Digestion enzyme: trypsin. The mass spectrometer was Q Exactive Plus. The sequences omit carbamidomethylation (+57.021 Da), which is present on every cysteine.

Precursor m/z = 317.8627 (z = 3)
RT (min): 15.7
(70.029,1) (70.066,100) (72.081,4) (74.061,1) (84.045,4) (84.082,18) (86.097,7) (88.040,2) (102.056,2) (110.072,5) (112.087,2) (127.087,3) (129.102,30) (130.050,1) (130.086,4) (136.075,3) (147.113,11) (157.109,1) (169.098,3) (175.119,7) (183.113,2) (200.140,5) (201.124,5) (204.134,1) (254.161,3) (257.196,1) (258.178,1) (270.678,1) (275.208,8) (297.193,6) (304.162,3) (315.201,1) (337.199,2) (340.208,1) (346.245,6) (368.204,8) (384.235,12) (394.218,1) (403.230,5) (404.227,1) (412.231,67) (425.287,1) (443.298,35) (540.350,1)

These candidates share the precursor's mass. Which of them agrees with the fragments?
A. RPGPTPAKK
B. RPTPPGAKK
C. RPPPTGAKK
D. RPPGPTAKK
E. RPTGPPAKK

Option E. In terms of matched b and y ions, the counts are 7 for A, 6 for B, 6 for C, 6 for D and 9 for E.

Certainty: very high, 99%
Identified fragments: 147.113 y1 | 74.061 y1++ | 275.208 y2 | 346.245 y3 | 443.298 y4 | 540.350 y5 | 270.678 y5++ | 254.161 b2 | 412.231 b4 | 129.102 y1-H2O | 130.086 y1-NH3 | 257.196 y2-H2O | 258.178 y2-NH3 | 425.287 y4-H2O | 337.199 b3-H2O | 394.218 b4-H2O | 384.235 a4 | 169.098 internal-PA | 200.140 internal-AK | 297.193 internal-PAK | 70.066 imm P | 84.082 imm K-NH3 | 112.087 imm R-NH3